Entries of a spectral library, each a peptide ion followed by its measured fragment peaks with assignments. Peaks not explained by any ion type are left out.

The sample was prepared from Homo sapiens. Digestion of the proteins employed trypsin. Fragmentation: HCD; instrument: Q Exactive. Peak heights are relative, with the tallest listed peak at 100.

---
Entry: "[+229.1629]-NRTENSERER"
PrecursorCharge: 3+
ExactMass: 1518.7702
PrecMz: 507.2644
mz: [157.1081, 158.0923, 175.1189, 230.1701, 230.6342, 286.1512, 304.1612, 344.2130, 395.6937, 443.2365, 460.2618, 483.2876, 501.2596, 501.5884, 530.7626, 584.3357, 600.3005, 608.8172, 713.3797]
intensity: [10, 9, 100, 10, 6, 7, 21, 22, 10, 8, 6, 22, 9, 85, 9, 18, 22, 8, 10]
assignment: ["y1-18", "y1-17", "y1", "cleaved tag", "y3^2", "y2-18", "y2", "b1", "y6^2", "y3-17", "y3", "b2-17", "precursor-18^3", "precursor-17^3", "b7^2", "b3-17", "b8-17^2", "b8^2", "b4-17"]
How sure: strong

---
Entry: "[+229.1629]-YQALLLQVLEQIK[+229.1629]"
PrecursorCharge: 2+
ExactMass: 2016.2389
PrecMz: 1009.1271
mz: [136.0758, 230.1702, 365.2387, 376.2763, 393.2328, 489.3611, 521.2924, 592.3294, 617.4146, 705.4105, 746.4589, 818.4987, 859.5435, 931.5809, 958.6093, 1059.6388, 1199.7574]
intensity: [31, 100, 10, 52, 12, 9, 28, 35, 8, 38, 8, 44, 11, 9, 9, 8, 7]
assignment: ["imm. Y", "cleaved tag", "a1", "y1", "b1", "y2", "b2", "b3", "y3", "b4", "y4", "b5", "y5", "b6", "y6", "b7", "y8"]
How sure: very strong

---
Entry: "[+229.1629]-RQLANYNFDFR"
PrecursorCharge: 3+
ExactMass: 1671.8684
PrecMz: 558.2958
mz: [120.0809, 136.0758, 158.0923, 175.1189, 230.1701, 257.6683, 262.1185, 278.1129, 305.1609, 314.2106, 322.1873, 349.7294, 386.2705, 406.7505, 488.2823, 497.3038, 536.7905, 545.3036, 610.3884, 627.4101, 667.8380, 676.3500, 681.4261, 698.3259, 698.4526, 795.4667, 812.4940, 861.3911, 975.4315]
intensity: [40, 27, 9, 26, 31, 9, 3, 5, 13, 4, 100, 4, 5, 14, 10, 19, 6, 19, 13, 3, 4, 19, 7, 5, 4, 8, 13, 5, 4]
assignment: ["imm. F", "imm. Y", "y1-17", "y1", "cleaved tag", "b2^2", "int. NF", "int. NY", "y2-17", "b3^2", "y2", "b4^2", "b1", "b5^2", "b6^2", "b2-17", "b7-17^2", "b7^2", "b3-17", "b3", "b9-17^2", "b9^2", "b4-17", "y5", "b4", "b5-17", "b5", "y6", "y7"]
How sure: very strong

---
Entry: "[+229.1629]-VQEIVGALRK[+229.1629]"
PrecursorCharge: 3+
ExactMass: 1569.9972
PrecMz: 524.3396
mz: [228.1342, 230.1702, 301.2437, 314.7209, 329.2385, 371.1934, 376.2762, 387.2628, 457.2975, 493.3401, 515.3516, 558.3447, 586.3398, 598.3729, 613.3792, 621.8907, 628.4365, 671.4276, 699.4235, 699.4683, 756.4929, 773.5179, 798.4918, 855.5099, 855.5692, 872.5930, 926.5501, 985.6736]
intensity: [4, 100, 12, 4, 16, 2, 37, 2, 17, 12, 10, 10, 53, 6, 4, 23, 12, 9, 30, 3, 23, 9, 9, 6, 5, 8, 7, 4]
assignment: ["int. VGA", "cleaved tag", "a1", "y3-17^2", "b1", "int. QEI", "y1", "y5^2", "b2", "y7^2", "y2-17", "a3", "b3", "b9^2", "y9-17^2", "y9^2", "y3-17", "a4", "b4", "y4-17", "y5-17", "y5", "b5", "b6", "y6-17", "y6", "b7", "y7"]
How sure: very strong

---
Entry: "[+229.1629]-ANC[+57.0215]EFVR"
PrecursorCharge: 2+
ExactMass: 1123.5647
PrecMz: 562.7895
mz: [120.0809, 133.0429, 158.0921, 175.1188, 230.1698, 257.1609, 273.2117, 275.0809, 301.2073, 404.1241, 404.2297, 415.2509, 421.2546, 437.1467, 547.2856, 551.1938, 575.2793, 676.3316, 704.3240, 823.3954, 851.3914, 950.4609]
intensity: [34, 4, 17, 66, 100, 10, 13, 5, 26, 4, 3, 24, 16, 4, 10, 3, 26, 18, 76, 17, 29, 10]
assignment: ["imm. F", "imm. C(cam)", "y1-17", "y1", "cleaved tag", "y2-17", "a1", "int. NC[+57.0215]", "b1", "int. NC[+57.0215]E", "y3-17", "b2", "y3", "int. C[+57.0215]EF", "a3", "int. NC[+57.0215]EF", "b3", "a4", "b4", "a5", "b5", "b6"]
How sure: very strong